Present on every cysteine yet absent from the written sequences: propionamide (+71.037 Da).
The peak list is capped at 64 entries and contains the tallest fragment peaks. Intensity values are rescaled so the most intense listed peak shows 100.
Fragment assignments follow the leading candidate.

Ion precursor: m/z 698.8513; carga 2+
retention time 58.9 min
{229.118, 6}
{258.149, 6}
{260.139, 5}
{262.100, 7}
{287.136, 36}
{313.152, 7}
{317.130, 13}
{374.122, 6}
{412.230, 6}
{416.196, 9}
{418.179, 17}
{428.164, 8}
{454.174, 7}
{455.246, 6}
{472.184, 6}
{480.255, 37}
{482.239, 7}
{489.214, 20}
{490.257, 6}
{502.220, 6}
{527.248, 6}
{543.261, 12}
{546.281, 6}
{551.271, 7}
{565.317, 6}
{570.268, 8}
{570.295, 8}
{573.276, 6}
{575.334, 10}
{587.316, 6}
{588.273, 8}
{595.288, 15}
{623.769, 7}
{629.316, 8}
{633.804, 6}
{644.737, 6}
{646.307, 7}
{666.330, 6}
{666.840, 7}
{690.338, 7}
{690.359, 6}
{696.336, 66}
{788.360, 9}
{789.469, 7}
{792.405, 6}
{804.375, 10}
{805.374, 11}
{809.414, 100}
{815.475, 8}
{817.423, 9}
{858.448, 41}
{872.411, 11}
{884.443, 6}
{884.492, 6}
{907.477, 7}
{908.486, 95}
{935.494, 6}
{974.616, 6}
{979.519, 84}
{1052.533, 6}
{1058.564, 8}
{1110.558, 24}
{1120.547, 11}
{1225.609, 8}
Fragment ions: 480.255 -> y4+; 595.288 -> y5+ +D; 696.336 -> y6+ +T; 809.414 -> y7+ +I; 908.486 -> y8+ +V; 979.519 -> y9+ +A; 490.257 -> y9++; 1110.558 -> y10+ +M; 287.136 -> b3+ +ATN; 418.179 -> b4+ +M; 489.214 -> b5+ +A; 588.273 -> b6+ +V; 472.184 -> b5-NH3+; 570.268 -> b6-H2O+; 690.338 -> precursor-NH3++; 317.130 -> NMA internal; 416.196 -> NMAV internal
Possible peptides: {"ATNMAVITDFSAR": "99%"}
Mods: none | Formula: C59H97N17O20S | Calculated mass: 1395.6816 Da | Share of listed intensity explained: 60% | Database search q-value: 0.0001 | Source protein: Vacuolar protein sorting-associated protein 51 homolog (VPS51, Q9UID3) | Position in protein: 140-152 | Species: Homo sapiens | Measured neutral mass: 1395.688 Da | Specificity: one end was not made by the enzyme | Order not shown by the fragments: A1-N3, F10-R13

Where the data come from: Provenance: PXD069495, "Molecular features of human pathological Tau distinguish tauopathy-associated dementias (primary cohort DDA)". Sample source (organism): Homo sapiens. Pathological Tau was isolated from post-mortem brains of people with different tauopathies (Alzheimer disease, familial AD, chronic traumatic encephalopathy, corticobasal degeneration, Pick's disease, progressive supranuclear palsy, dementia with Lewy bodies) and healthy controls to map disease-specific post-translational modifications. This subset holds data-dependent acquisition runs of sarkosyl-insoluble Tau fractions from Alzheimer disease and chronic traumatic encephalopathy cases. Sample conditions: material: cerebral cortex; clinical group: Alzheimer disease; extract: sarkosyl-insoluble fraction. Proteins were proteolysed with trypsin. Instrument used: timsTOF Pro.